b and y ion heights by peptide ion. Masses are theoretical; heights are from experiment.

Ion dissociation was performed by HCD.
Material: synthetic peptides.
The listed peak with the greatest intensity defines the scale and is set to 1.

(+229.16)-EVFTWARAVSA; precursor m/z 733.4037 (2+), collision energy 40
1107.595 = 0.46 [y10]
1008.526 = 0.33 [y9]
963.514 = 0.23 [b6]
892.477 = 0.28 [b5]
861.458 = 0.15 [y8]
760.410 = 0.17 [y7]
706.397 = 0.81 [b4]
688.880 = 0.06 [b10^2]
605.350 = 0.52 [b3]
595.830 = 0.19 [b8^2]
574.331 = 0.13 [y6]
560.311 = 0.35 [b7^2]
503.294 = 0.10 [y5]
458.281 = 0.44 [b2]
359.213 = 1.00 [b1]
177.087 = 0.23 [y2]

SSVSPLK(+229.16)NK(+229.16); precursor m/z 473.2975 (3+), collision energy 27
665.927 = 0.01 [y8^2]
622.411 = 0.16 [y7^2]
572.876 = 0.79 [y6^2]
529.360 = 1.00 [y5^2]
490.319 = 0.08 [y2]
480.834 = 0.08 [y4^2]
424.292 = 0.11 [y3^2]
376.276 = 0.07 [y1]
361.172 = 0.09 [b4]
274.140 = 0.06 [b3]
175.071 = 0.07 [b2]

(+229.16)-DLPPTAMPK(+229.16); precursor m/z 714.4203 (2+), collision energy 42
970.559 = 0.03 [y7]
955.512 = 0.01 [b7]
873.507 = 0.04 [y6]
824.472 = 0.02 [b6]
776.454 = 0.03 [y5]
753.434 = 0.03 [b5]
675.406 = 0.04 [y4]
604.369 = 0.06 [y3]
555.334 = 0.06 [b3]
485.783 = 0.02 [y7^2]
473.328 = 0.60 [y2]
458.281 = 0.24 [b2]
376.276 = 0.12 [y1]
345.197 = 1.00 [b1]

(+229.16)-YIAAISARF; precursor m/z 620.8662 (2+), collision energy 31
919.545 = 0.13 [b7]
848.499 = 0.98 [y8]
761.476 = 0.58 [b5]
735.415 = 0.55 [y7]
664.378 = 0.21 [y6]
648.392 = 1.00 [b4]
593.341 = 0.10 [y5]
577.355 = 0.39 [b3]
538.327 = 0.56 [b8^2]
506.318 = 0.38 [b2]
480.257 = 0.08 [y4]
393.234 = 0.73 [b1]
322.187 = 0.04 [y2]
166.086 = 0.07 [y1]

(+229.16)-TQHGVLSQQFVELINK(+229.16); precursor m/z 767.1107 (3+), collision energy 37
1219.725 = 0.03 [y8]
1208.658 = 0.07 [b9]
1091.666 = 0.14 [y7]
1080.600 = 0.14 [b8]
962.528 = 0.02 [b15^2]
952.541 = 0.10 [b7]
944.598 = 0.31 [y6]
865.509 = 0.36 [b6]
845.529 = 0.63 [y5]
792.423 = 0.10 [b12^2]
752.425 = 0.45 [b5]
727.901 = 0.09 [b11^2]
716.487 = 0.40 [y4]
678.367 = 0.38 [b10^2]
674.395 = 0.01 [y9^2]
653.357 = 0.21 [b4]
604.833 = 1.00 [b9^2]
603.403 = 0.70 [y3]
596.335 = 0.39 [b3]
540.804 = 0.35 [b8^2]
490.319 = 0.97 [y2]
476.774 = 0.20 [b7^2]
459.276 = 0.18 [b2]
433.258 = 0.44 [b6^2]
376.716 = 0.61 [b5^2]
376.276 = 0.63 [y1]
331.218 = 0.04 [b1]
327.182 = 0.71 [b4^2]
302.205 = 0.01 [y3^2]
298.671 = 0.17 [b3^2]

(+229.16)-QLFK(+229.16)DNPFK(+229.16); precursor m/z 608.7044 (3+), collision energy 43
1206.725 = 0.03 [y6]
1090.666 = 0.04 [b5]
849.467 = 0.13 [y5]
734.440 = 0.55 [y4]
733.942 = 0.14 [y8^2]
724.919 = 0.04 [b8^2]
677.400 = 0.10 [y7^2]
651.385 = 0.06 [b7^2]
620.397 = 0.86 [y3]
618.381 = 0.29 [b3]
603.866 = 0.11 [y6^2]
602.858 = 0.36 [b6^2]
545.837 = 0.75 [b5^2]
523.344 = 0.27 [y2]
488.323 = 0.10 [b4^2]
471.313 = 0.46 [b2]
376.276 = 0.79 [y1]
358.229 = 1.00 [b1]
310.702 = 0.02 [y3^2]
120.081 = 0.05 [immonium F]